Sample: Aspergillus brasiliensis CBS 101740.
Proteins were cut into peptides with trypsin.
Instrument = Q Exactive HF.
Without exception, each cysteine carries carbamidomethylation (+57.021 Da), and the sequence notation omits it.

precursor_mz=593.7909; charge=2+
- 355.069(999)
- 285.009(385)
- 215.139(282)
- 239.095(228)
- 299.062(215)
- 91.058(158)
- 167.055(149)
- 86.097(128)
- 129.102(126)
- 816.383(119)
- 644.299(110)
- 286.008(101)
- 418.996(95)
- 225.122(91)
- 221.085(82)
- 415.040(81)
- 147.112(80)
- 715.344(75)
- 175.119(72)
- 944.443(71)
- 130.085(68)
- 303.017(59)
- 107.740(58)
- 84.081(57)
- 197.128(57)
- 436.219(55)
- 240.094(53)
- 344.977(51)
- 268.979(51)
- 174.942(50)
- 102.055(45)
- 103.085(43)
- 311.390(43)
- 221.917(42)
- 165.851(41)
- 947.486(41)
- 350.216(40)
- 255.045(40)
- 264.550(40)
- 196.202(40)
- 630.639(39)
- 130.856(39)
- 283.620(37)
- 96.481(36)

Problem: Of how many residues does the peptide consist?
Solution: Peptide length = 11 residues.

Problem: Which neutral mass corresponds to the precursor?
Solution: Take the m/z, subtract 1.00728, multiply what remains by 2, and you get 1185.567 Da.

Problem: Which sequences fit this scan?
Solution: ELGATAGYNYK (99%)

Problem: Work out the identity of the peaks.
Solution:
- imm. K-17, 84.081
- imm. L/I, 86.097
- a1, 102.055
- y1-18, 129.102
- y1-17, 130.085
- y1, 147.112
- a2, 215.139
- b2-18, 225.122
- y5, 644.299
- y6, 715.344
- y7, 816.383
- y9, 944.443

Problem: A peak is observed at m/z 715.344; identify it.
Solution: m/z 715.344 is y6: the last 6 residues (AGYNYK), charge 1+.